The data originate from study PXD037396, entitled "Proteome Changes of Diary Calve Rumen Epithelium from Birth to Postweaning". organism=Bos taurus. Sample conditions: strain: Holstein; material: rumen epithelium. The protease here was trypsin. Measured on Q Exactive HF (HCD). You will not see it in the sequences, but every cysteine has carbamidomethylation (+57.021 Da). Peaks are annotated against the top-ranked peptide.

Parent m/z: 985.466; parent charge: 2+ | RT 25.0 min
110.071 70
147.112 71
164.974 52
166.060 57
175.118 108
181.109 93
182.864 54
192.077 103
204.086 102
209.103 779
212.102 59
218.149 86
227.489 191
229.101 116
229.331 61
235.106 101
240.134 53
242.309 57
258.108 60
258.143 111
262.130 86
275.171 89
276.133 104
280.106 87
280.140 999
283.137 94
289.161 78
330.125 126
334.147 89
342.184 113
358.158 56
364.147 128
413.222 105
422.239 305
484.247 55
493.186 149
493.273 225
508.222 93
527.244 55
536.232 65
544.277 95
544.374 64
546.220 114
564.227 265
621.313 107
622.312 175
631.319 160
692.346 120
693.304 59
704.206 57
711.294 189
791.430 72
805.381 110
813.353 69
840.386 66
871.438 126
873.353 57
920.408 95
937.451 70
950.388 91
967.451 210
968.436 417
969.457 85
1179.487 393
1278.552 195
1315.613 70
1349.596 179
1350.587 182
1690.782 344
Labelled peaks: y(1) +K (147.112); y(2) +A (218.149); y(6) (631.319); y(8) +SS (805.381); y(9) +D (920.408); y(12) +GSD (1179.487); y(13) +V (1278.552); y(14) +A (1349.596); y(17) +PMI (1690.782); b(2) +AH (209.103); b(3) +A (280.140); b(6) +PMI (621.313); b(7) +A (692.346); b(8) +V (791.430); b(3)-H2O (262.130); a(2) (181.109); internal PN (212.102); internal PM (229.101); internal PNA (283.137); internal PMI (342.184); internal APMI (413.222); imm. H (110.071)
Proposed sequence: AHAPMIAVGSDDSSPNAMAK
Est. probability: 90%
Not ruled out: -
PTMs: none | Calculated mass: 1968.9033 Da | Explained intensity: 46% | Cleavages seen: 10 of 19 | Species: Bos taurus